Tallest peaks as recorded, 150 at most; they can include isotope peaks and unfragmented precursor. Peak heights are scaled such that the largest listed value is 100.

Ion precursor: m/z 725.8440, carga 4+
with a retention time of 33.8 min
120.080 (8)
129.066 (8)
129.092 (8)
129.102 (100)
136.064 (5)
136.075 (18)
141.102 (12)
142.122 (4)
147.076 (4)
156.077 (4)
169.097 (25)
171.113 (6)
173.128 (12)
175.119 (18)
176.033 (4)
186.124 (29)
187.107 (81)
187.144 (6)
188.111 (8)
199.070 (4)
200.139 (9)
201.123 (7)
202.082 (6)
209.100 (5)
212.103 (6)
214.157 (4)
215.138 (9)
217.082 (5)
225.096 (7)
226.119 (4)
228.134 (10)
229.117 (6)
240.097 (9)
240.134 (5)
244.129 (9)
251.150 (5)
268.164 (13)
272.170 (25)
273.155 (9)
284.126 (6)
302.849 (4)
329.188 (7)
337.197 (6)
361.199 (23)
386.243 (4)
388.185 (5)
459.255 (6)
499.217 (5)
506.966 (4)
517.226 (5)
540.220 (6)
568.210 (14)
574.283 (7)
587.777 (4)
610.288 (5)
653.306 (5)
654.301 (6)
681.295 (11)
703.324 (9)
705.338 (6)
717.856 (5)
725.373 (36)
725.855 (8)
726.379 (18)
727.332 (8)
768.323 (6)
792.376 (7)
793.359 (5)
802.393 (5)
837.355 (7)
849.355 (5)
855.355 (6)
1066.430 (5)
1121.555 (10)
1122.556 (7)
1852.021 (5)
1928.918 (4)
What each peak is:
y2 +PA: 187.11
y5 +SGK: 459.26
y6 +D: 574.28
y7 +E: 703.32
y8 +V: 802.39
b6: 568.21
b7 +I: 681.30
b8 +S: 768.32
b9 +S: 855.36
y2-H2O: 169.10
b9-H2O: 837.36
a2: 202.08
int(PAV): 268.16
int(SGK): 273.16
int(HAK): 337.20
int(DSGK): 388.19
immonium Y: 136.08
y2 iso1: 188.11
ID: NDGGSHISSPNYHEHAKPAVVEDSGKPA
P(correct): 0.90
Modified residues: none
Formula: C123H186N38O44
Calculated mass: 2899.3485 Da
Precursor error: -0.6 ppm
Bond coverage: 9 of 27
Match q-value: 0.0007
Protein match: Cell surface glycoprotein 1 (IFM60648_09231, A0ABQ1AZG0)
Position in protein: 480-507
Residues the ladder does not order: N1-H6, P10-V20, S24-K26, P27-A28

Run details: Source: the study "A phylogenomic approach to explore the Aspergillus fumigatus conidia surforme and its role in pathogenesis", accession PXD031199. Conditions of this sample: material: conidial surface peptides (trypsin shaving); medium: potato dextrose agar. Digestion of the proteins employed trypsin. Data were collected on Q Exactive HF.